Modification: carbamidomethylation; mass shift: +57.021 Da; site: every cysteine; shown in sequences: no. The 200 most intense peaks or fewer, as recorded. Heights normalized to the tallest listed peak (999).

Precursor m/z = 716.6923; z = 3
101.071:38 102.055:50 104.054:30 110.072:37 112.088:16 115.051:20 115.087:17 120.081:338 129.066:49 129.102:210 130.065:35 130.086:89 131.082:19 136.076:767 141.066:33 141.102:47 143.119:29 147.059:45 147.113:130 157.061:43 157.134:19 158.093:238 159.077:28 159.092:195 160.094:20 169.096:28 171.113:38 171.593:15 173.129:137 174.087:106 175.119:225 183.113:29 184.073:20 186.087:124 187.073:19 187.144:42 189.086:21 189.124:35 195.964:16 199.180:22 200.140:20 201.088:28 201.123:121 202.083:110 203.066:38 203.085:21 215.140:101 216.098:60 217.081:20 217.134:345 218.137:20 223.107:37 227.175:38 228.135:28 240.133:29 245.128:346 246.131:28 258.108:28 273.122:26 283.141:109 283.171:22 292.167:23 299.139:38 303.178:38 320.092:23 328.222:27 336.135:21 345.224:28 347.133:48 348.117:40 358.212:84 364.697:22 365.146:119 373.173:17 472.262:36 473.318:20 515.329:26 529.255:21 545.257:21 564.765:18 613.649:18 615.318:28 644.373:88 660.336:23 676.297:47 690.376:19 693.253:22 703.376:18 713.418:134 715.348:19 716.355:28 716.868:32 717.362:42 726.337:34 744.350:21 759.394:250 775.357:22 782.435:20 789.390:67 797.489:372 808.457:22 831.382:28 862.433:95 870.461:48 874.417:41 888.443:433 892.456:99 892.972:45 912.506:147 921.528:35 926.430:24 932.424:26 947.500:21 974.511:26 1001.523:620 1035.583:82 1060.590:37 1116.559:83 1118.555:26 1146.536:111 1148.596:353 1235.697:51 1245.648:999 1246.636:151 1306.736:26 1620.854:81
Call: NSYYGGEAASLNLEQLYKK - 99%
Elemental formula: C96H146N24O32; Calculated monoisotopic mass: 2147.0535 Da; Protein: Rab GDP dissociation inhibitor (Tb03.48K5.180, Q582R7); Species: Trypanosoma brucei; Neutral mass: 2147.055 Da
Labelled peaks: 101.071: Q immonium, 102.055: E immonium, 129.102: y1-H2O, 130.086: y1-NH3, 136.076: Y immonium, 147.113: y1, 174.087: a2, 184.073: b2-H2O, 202.083: b2, 203.085: b2 13C, 347.133: b3-H2O, 348.117: b3-NH3, 365.146: b3, 808.457: y6, 892.456: y16^2+, 1035.583: y8, 1235.697: y10, 1306.736: y11, 1620.854: y15

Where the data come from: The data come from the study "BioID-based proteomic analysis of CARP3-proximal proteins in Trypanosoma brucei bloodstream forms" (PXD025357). Species: Trypanosoma brucei. Recorded for this sample: material: cells; time: bloodstream form. Proteins were proteolysed with trypsin. Note that the instrument was Q Exactive. Fragment peaks have been charge-reduced to 1+ wherever their charge could be determined.